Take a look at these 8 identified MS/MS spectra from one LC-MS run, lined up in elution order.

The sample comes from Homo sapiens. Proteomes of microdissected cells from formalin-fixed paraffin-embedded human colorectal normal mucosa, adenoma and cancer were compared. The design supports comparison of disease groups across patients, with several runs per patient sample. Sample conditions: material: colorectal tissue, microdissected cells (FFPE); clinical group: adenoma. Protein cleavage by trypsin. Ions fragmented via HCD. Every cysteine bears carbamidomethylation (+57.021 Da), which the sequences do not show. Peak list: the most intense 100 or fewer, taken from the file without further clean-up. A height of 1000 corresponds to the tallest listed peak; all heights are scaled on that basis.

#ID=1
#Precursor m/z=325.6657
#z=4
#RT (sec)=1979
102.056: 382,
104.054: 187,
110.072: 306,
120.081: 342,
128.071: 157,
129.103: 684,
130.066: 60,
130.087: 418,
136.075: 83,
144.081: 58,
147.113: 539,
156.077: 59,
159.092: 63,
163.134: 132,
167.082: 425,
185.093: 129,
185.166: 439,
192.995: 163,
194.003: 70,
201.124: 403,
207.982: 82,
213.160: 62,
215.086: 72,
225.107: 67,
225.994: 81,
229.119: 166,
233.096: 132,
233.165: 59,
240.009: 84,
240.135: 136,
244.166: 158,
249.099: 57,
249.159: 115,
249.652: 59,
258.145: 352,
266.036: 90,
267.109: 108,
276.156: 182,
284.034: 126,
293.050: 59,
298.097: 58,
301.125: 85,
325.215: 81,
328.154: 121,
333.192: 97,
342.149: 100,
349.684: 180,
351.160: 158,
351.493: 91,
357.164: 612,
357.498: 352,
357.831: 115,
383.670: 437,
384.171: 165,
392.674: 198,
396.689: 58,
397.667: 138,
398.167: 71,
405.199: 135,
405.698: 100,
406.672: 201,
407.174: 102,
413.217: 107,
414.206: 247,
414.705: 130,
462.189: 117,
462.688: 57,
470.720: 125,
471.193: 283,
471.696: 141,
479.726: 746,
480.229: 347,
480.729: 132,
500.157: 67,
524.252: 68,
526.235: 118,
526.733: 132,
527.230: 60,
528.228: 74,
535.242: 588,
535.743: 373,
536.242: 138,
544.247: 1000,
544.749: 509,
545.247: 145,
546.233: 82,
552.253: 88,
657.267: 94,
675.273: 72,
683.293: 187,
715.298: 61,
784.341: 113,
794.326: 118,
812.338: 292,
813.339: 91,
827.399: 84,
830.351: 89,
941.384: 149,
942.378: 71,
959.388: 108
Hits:
1. LVEMEREHEK 0.99
Protein: Uveal autoantigen with coiled-coil domains and ankyrin repeats (UACA, Q9BZF9) | Neutral mass: 1298.634 Da
Marked peaks:
102.056: E immonium
104.054: M immonium
110.072: H immonium
129.103: y1-H2O
130.087: y1-NH3
147.113: y1
185.166: a2
213.160: b2
258.145: y2-H2O
276.156: y2
349.684: y5²⁺
405.199: y6-H2O²⁺
405.698: y6-H2O²⁺+i
413.217: y3
414.206: y6²⁺
414.705: y6²⁺+i
470.720: y7-H2O²⁺
479.726: y7²⁺
480.229: y7²⁺+i
480.729: y7²⁺+2i
524.252: y4-H2O
535.242: y8-H2O²⁺
535.743: y8-H2O²⁺+i
536.242: y8-H2O²⁺+2i
544.247: y8²⁺
544.749: y8²⁺+i
545.247: y8²⁺+2i
546.233: EMER internal
552.253: EREH internal
827.399: y6

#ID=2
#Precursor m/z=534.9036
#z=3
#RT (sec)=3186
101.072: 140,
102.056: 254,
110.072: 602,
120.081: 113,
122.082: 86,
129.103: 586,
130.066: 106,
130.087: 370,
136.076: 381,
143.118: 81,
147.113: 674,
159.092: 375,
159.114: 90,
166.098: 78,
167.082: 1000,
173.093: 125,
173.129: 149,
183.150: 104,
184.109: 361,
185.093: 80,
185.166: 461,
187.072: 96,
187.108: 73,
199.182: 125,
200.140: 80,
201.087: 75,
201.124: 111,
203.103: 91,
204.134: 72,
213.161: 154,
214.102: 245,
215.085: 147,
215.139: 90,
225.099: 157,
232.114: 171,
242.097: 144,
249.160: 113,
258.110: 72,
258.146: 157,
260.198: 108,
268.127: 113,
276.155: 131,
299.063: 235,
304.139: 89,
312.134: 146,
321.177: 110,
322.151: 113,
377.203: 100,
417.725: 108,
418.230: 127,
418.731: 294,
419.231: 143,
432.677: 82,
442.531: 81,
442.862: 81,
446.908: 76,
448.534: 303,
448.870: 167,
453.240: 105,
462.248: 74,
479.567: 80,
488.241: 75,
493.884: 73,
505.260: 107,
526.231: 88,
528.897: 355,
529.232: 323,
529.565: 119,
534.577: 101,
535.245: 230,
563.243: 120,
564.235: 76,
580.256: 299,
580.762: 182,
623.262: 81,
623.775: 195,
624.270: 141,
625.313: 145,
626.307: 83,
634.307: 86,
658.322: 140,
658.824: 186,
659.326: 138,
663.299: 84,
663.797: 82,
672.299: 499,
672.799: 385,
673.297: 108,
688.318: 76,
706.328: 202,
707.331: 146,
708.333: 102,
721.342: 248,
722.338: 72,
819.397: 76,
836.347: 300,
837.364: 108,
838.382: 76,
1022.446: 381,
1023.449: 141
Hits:
1. QMPSHWDSEQTEK 0.99
Protein: PHD finger protein 12 (PHF12, Q96QT6) | Neutral mass: 1601.689 Da
Marked peaks:
101.072: a1
102.056: E immonium
110.072: H immonium
129.103: y1-H2O
130.087: y1-NH3
147.113: y1
159.092: W immonium
232.114: a2
242.097: b2-H2O
258.146: y2-H2O
276.155: y2
304.139: PSH-H2O internal
322.151: PSH internal
377.203: y3
432.677: b7-H2O²⁺
448.534: y11³⁺
448.870: y11³⁺+i
488.241: y4-NH3
505.260: y4
528.897: prec-H2O³⁺
529.232: prec-H2O³⁺+i
529.565: prec-H2O³⁺+2i
563.243: b5-H2O
580.256: y9²⁺
580.762: y9²⁺+i
623.262: PSHWD internal
623.775: y10²⁺
634.307: y5
663.299: y11-H2O²⁺
663.797: y11-H2O²⁺+i
672.299: y11²⁺
672.799: y11²⁺+i
673.297: y11²⁺+2i
721.342: y6
1022.446: y8
1023.449: y8+i

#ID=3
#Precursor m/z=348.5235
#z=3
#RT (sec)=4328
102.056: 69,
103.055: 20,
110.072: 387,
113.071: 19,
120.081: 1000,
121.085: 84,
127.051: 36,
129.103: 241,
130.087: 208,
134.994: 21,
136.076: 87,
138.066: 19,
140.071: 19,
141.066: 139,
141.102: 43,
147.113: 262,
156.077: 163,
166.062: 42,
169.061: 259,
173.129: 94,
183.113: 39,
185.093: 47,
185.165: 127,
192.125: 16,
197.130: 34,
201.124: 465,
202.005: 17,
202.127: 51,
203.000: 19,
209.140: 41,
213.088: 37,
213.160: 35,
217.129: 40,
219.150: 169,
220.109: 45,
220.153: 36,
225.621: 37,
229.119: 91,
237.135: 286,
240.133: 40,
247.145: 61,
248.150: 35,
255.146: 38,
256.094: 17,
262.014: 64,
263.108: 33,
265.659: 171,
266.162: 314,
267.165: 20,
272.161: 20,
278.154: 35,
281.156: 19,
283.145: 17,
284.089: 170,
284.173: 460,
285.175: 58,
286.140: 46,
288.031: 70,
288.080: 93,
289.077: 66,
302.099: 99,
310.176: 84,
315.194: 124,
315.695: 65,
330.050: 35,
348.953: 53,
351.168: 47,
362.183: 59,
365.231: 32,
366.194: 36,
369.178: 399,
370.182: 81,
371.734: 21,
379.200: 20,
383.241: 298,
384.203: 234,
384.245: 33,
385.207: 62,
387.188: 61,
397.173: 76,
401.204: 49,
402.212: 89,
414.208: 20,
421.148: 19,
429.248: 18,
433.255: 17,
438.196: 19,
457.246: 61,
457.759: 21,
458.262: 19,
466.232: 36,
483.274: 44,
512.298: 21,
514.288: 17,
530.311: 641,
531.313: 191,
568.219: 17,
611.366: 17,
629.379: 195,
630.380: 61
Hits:
1. EGDIVFVHK 0.99
Neutral mass: 1042.549 Da
Marked peaks:
102.056: a1
110.072: H immonium
120.081: F immonium
121.085: F immonium+i
129.103: y1-H2O
130.087: y1-NH3
147.113: y1
169.061: b2-H2O
185.165: IV-CO internal
192.125: y3²⁺
201.124: DI-CO internal
202.127: DI-CO internal+i
209.140: VH-CO internal
213.160: IV internal
219.150: VF-CO internal
220.153: VF-CO internal+i
229.119: DI internal
237.135: VH internal
247.145: VF internal
265.659: y4²⁺
266.162: y2-H2O
267.165: y2-H2O+i
284.089: b3-H2O
284.173: y2
285.175: y2+i
286.140: GDI internal
302.099: b3
315.194: y5²⁺
315.695: y5²⁺+i
365.231: y3-H2O
371.734: y6²⁺
383.241: y3
384.203: FVH internal
384.245: y3+i
385.207: GDIV internal
397.173: b4-H2O
429.248: y7²⁺
457.759: y8²⁺
458.262: y8²⁺+i
483.274: VFVH internal
512.298: y4-H2O
530.311: y4
531.313: y4+i
629.379: y5
630.380: y5+i

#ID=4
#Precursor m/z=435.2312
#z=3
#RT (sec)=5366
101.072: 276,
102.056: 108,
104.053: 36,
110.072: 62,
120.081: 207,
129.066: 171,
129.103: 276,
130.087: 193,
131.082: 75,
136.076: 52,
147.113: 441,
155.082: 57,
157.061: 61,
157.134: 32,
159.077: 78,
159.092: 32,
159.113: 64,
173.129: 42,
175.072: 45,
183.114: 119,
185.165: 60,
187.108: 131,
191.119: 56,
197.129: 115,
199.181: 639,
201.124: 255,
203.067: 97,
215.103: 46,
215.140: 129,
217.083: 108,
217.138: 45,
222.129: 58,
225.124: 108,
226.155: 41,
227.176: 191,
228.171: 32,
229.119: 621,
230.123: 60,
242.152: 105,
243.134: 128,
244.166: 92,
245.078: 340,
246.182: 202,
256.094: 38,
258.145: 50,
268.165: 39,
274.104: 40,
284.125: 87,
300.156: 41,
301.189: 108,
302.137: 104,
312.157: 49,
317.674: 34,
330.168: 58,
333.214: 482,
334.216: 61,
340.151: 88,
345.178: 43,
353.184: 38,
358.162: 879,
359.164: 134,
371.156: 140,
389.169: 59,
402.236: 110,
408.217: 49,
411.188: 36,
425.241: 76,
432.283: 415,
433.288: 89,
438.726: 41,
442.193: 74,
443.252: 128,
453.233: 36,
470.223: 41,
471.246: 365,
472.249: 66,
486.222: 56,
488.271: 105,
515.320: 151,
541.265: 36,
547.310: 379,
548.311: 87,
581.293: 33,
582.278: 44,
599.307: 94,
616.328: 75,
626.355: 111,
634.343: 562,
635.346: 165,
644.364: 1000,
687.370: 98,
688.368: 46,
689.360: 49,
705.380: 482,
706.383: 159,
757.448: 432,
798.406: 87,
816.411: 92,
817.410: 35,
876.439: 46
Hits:
1. LDELQASDVSVK 0.99
Protein: Nucleoprotein TPR (TPR, P12270) | Neutral mass: 1302.672 Da
Marked peaks:
101.072: Q immonium
102.056: E immonium
129.103: y1-H2O
130.087: y1-NH3
131.082: AS-CO internal
147.113: y1
159.077: AS internal
159.113: VS-CO internal
175.072: SD-CO internal
187.108: VS internal
201.124: a2
203.067: SD internal
215.103: DV internal
215.140: EL-CO internal
217.083: DE-CO internal
225.124: EL-H2O internal
228.171: y2-H2O
229.119: b2
230.123: b2+i
242.152: LQ internal
243.134: EL internal
245.078: DE internal
246.182: y2
256.094: ASD-H2O internal
274.104: ASD internal
284.125: SDV-H2O internal
302.137: SDV internal
317.674: y6²⁺
330.168: a3
333.214: y3
334.216: y3+i
340.151: b3-H2O
358.162: b3
359.164: b3+i
389.169: SDVS internal
408.217: y8-H2O²⁺
432.283: y4
433.288: y4+i
443.252: a4
453.233: b4-H2O
471.246: b4
472.249: b4+i
486.222: DELQ internal
547.310: y5
548.311: y5+i
581.293: b5-H2O
582.278: b5-NH3
599.307: b5
616.328: y6-H2O
634.343: y6
635.346: y6+i
687.370: y7-H2O
688.368: y7-H2O+i
705.380: y7
706.383: y7+i
816.411: y8-NH3
817.410: y8-NH3+i

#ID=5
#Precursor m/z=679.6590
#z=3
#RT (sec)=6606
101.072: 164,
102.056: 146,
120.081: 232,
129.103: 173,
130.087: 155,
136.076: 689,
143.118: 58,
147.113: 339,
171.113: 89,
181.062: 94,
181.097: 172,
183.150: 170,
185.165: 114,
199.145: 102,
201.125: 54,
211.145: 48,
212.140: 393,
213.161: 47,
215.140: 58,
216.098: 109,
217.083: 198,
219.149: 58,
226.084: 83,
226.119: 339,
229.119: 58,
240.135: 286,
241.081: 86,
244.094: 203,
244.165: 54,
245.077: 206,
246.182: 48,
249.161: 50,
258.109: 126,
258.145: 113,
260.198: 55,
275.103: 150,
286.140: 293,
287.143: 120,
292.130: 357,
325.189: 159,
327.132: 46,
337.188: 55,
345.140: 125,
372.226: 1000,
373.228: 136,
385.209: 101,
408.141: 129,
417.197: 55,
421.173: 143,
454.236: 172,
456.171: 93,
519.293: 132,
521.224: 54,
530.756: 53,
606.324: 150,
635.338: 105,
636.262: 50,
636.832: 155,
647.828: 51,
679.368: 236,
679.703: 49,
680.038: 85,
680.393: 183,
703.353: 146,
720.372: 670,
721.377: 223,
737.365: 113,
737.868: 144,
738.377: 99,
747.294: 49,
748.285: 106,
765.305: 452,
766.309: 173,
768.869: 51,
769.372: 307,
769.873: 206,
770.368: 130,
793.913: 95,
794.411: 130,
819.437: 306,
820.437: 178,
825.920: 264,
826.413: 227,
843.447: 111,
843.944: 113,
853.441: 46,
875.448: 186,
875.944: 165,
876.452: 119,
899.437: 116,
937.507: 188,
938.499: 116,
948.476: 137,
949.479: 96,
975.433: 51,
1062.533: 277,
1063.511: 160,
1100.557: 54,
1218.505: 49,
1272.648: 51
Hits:
1. YQESQEPLNEVNSFPQK 0.99
Protein: Serine/threonine-protein kinase VRK2 (VRK2, Q86Y07) | Neutral mass: 2035.955 Da
Marked peaks:
101.072: Q immonium
102.056: E immonium
120.081: F immonium
129.103: y1-H2O
130.087: y1-NH3
136.076: Y immonium
147.113: y1
183.150: PL-CO internal
201.125: EV-CO internal
211.145: PL internal
216.098: SQ internal
217.083: ES internal
226.084: NE-H2O internal
226.119: PQ internal
229.119: EV internal
244.094: NE internal
258.109: QE internal
258.145: y2-NH3
275.103: b2-NH3
292.130: b2
325.189: PLN internal
327.132: QES-H2O internal
345.140: QES internal
372.226: y3
373.228: y3+i
421.173: b3
519.293: y4
606.324: y5
636.262: b5
636.832: y11²⁺
720.372: y6
721.377: y6+i
747.294: b6-H2O
748.285: b6-NH3
765.305: b6
766.309: b6+i
819.437: y7
820.437: y7+i
948.476: y8
949.479: y8+i
975.433: b8
1062.533: y9
1272.648: y11

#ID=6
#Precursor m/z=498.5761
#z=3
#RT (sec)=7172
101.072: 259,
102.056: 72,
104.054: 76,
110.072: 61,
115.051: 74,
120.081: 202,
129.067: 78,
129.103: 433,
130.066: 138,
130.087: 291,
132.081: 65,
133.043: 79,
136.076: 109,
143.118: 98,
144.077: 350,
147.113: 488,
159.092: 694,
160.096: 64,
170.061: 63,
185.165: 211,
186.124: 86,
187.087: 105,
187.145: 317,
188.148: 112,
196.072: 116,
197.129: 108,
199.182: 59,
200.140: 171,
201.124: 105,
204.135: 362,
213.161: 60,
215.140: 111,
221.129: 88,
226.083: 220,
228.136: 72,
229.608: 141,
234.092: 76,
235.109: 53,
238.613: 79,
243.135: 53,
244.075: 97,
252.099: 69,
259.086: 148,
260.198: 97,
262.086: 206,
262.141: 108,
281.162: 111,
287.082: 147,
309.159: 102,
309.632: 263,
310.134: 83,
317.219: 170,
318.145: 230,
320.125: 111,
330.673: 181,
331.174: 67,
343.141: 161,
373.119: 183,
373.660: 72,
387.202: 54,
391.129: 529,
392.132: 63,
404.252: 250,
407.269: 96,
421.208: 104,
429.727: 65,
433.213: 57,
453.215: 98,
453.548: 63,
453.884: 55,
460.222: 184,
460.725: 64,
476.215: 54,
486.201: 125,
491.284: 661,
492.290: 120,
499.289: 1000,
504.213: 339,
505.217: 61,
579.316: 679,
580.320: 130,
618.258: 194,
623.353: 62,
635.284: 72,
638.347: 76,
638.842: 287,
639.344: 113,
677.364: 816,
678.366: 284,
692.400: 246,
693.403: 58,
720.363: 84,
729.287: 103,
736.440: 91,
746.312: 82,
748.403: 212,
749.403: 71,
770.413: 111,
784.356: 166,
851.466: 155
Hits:
1. CTELNQAWSSLGK 0.99
Protein: Spectrin alpha chain, non-erythrocytic 1 (SPTAN1, Q13813) | Neutral mass: 1492.706 Da
Marked peaks:
101.072: Q immonium
102.056: E immonium
129.103: y1-H2O
130.087: y1-NH3
133.043: a1
147.113: y1
159.092: W immonium
160.096: W immonium+i
186.124: y2-H2O
200.140: LN-CO internal
201.124: SL internal
204.135: y2
215.140: EL-CO internal
228.136: LN internal
234.092: a2
243.135: EL internal
244.075: b2-H2O
262.086: b2
317.219: y3
330.673: y6-NH3²⁺
331.174: y6-NH3²⁺+i
373.119: b3-H2O
391.129: b3
392.132: b3+i
404.252: y4
429.727: y8-H2O²⁺
476.215: a4
486.201: b4-H2O
491.284: y5
492.290: y5+i
504.213: b4
505.217: b4+i
618.258: b5
677.364: y6
678.366: y6+i
729.287: b6-NH3
746.312: b6
748.403: y7
749.403: y7+i

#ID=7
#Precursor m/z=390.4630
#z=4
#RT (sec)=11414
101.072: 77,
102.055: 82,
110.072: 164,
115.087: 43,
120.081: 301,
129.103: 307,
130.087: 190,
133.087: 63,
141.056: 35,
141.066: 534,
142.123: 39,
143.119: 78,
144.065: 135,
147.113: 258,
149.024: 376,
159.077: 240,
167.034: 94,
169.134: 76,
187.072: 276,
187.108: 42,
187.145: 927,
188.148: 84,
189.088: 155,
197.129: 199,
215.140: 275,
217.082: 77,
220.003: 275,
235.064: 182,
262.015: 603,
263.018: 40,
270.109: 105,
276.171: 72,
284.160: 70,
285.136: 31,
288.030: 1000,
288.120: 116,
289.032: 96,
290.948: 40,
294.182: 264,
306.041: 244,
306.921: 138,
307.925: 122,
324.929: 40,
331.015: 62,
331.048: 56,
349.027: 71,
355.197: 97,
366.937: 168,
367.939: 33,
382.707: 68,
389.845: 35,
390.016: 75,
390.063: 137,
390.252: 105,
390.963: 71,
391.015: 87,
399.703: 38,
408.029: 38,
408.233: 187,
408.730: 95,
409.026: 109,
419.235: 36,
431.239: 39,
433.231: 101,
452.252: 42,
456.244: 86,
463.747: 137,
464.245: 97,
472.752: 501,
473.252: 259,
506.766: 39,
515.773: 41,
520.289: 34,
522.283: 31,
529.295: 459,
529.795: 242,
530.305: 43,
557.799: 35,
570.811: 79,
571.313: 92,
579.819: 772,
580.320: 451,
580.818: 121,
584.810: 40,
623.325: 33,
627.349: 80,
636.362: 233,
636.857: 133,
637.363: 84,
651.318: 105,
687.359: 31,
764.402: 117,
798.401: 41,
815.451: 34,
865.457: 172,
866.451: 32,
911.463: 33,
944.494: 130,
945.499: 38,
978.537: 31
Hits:
1. ADTLTLEERVHFK 0.99
Protein: Septin-9 (SEPTIN9, Q9UHD8) | Neutral mass: 1557.823 Da
Marked peaks:
102.055: E immonium
110.072: H immonium
120.081: F immonium
129.103: y1-H2O
130.087: y1-NH3
147.113: y1
159.077: a2
187.072: b2
270.109: b3-H2O
276.171: y2-H2O
288.120: b3
294.182: y2
408.233: y6²⁺
408.730: y6²⁺+i
431.239: y3
463.747: y7-H2O²⁺
464.245: y7-H2O²⁺+i
472.752: y7²⁺
473.252: y7²⁺+i
520.289: y8-H2O²⁺
522.283: ERVH internal
529.295: y8²⁺
529.795: y8²⁺+i
570.811: y9-H2O²⁺
571.313: y9-H2O²⁺+i
579.819: y9²⁺
580.320: y9²⁺+i
580.818: y9²⁺+2i
627.349: y10-H2O²⁺
636.362: y10²⁺
815.451: y6
944.494: y7
945.499: y7+i

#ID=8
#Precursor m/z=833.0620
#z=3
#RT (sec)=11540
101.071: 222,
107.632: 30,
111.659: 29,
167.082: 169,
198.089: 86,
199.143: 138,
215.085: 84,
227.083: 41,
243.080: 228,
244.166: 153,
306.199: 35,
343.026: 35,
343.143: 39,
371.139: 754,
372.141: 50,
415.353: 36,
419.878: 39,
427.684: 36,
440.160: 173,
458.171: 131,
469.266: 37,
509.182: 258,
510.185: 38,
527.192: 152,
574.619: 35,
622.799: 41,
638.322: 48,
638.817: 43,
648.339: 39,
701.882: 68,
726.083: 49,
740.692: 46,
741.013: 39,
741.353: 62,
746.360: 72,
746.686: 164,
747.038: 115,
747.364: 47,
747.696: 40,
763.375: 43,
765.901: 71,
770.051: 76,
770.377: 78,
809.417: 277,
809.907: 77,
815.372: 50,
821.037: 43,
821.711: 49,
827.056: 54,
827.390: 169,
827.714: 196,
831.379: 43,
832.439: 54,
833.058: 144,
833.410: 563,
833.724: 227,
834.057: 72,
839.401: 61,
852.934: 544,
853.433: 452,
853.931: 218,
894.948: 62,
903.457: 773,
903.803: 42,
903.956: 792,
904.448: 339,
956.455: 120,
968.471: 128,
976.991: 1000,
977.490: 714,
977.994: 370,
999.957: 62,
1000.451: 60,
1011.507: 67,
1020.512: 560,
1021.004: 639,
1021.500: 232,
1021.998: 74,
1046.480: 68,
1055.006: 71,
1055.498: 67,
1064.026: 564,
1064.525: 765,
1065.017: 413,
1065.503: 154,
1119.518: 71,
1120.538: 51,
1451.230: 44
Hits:
1. [-17.0265]-QMQSSFTSSEQELERLRSENK 0.90
Protein: Kinectin (KTN1, Q86UP2) | Neutral mass: 2496.164 Da
Marked peaks:
101.071: Q immonium
215.085: a2
243.080: b2
343.143: a3
371.139: b3
372.141: b3+i
440.160: b4-H2O
458.171: b4
527.192: b5-H2O
765.901: y12²⁺
809.417: y13²⁺
827.056: prec-H2O³⁺
827.390: prec-NH3³⁺
833.058: prec³⁺
852.934: y14²⁺
853.433: y14²⁺+i
853.931: y14²⁺+2i
894.948: y15-NH3²⁺
903.457: y15²⁺
903.956: y15²⁺+i
968.471: y16-NH3²⁺
976.991: y16²⁺
977.490: y16²⁺+i
977.994: y16²⁺+2i
1011.507: y17-H2O²⁺
1020.512: y17²⁺
1021.004: y17²⁺+i
1021.500: y17²⁺+2i
1021.998: y17²⁺+3i
1055.006: y18-H2O²⁺
1064.026: y18²⁺
1064.525: y18²⁺+i